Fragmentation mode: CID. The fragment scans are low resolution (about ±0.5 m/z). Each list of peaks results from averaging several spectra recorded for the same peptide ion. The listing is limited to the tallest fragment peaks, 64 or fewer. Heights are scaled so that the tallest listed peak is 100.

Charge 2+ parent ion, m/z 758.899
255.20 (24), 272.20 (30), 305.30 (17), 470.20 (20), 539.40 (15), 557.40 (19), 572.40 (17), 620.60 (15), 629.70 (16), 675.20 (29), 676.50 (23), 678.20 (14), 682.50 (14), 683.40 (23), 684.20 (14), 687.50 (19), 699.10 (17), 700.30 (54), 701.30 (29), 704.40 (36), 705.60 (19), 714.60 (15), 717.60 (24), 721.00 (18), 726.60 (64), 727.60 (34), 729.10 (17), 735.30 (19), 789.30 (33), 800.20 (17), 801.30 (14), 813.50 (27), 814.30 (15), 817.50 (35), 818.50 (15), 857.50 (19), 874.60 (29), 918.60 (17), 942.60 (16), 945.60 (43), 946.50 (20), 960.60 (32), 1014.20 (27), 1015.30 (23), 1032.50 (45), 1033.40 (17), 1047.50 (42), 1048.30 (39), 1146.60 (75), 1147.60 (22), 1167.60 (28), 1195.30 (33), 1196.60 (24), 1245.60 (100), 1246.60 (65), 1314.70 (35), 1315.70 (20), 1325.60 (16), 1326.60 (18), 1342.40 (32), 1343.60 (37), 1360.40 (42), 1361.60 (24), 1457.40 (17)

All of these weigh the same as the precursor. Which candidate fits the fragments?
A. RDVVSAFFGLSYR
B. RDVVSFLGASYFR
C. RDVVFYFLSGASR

Answer: B
The counts of b and y ions that match are 9 for A, 18 for B and 7 for C.

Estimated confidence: 0.99
Annotation:
572.40: y4
700.30: y6
813.50: y7
960.60: y8
1047.50: y9
1146.60: y10
1245.60: y11
1360.40: y12
272.20: b2
470.20: b4
557.40: b5
704.40: b6
817.50: b7
874.60: b8
945.60: b9
1032.50: b10
683.40: y6-NH3
255.20: b2-NH3
539.40: b5-H2O
857.50: b8-NH3
1325.60: b12-NH3
701.30: y6 M+1
705.60: b6 M+1
818.50: b7 M+1
946.50: b9 M+1
1033.40: b10 M+1
1147.60: y10 M+1
1246.60: y11 M+1
1361.60: y12 M+1